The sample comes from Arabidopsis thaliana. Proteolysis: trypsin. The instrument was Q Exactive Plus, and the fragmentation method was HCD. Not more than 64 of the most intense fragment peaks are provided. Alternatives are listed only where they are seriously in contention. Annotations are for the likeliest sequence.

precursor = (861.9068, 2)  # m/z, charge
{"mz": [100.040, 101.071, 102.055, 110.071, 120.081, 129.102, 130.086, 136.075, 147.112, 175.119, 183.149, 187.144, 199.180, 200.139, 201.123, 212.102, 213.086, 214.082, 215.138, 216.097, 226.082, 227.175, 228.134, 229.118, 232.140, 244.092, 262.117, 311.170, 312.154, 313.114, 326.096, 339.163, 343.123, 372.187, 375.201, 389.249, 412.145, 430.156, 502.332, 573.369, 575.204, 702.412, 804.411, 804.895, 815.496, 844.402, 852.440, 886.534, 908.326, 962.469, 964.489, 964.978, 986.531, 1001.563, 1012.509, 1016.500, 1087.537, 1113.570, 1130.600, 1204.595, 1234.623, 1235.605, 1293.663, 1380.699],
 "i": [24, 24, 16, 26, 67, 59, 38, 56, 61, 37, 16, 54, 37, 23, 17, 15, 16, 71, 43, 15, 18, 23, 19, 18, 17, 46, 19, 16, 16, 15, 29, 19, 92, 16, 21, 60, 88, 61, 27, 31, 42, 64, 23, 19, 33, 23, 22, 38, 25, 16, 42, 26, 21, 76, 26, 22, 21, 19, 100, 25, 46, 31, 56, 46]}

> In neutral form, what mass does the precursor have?
M = (m/z − 1.00728) × 2 = 1721.799 Da.

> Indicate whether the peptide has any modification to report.
Yes, acetylation on the N-terminus and a diglycine remnant of ubiquitin on K13.

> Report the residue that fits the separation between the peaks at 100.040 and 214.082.
The peaks are 114.042 apart, matching asparagine (N) with residue mass 114.043.

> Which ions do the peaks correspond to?
y1 +K 147.112; y2 +K[+114.0429] 389.249; y3 +L 502.332; y4 +A 573.369; y5 +E 702.412; y6 +I 815.496; y7 +A 886.534; y8 +D 1001.563; y9 +E 1130.600; y10 +Y 1293.663; y11 +S 1380.699; b1 +[+42.0106]-G 100.040; b2 +N 214.082; b3 +E 343.123; b4 +S 430.156; b8 908.326; y1-H2O 129.102; y1-NH3 130.086; y9-NH3 1113.570; b3-NH3 326.096; b4-H2O 412.145; b5-H2O 575.204; int. NE-CO 216.097; int. NE-H2O 226.082; int. NE 244.092; Imm-E 102.055; Imm-Y 136.075

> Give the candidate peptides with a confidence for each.
[+42.0106]-GNESYEDAIEALK[+114.0429]K
Confidence: 90%
Not ruled out: none in contention

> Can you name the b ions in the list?
b1, b2, b3, b4 and b8.

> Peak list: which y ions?
y1, y2, y3, y4, y5, y6, y7, y8, y9, y10 and y11.

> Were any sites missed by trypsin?
No, none.

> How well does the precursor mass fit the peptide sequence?
Theory gives m/z 861.9127; the error is then -6.8 ppm.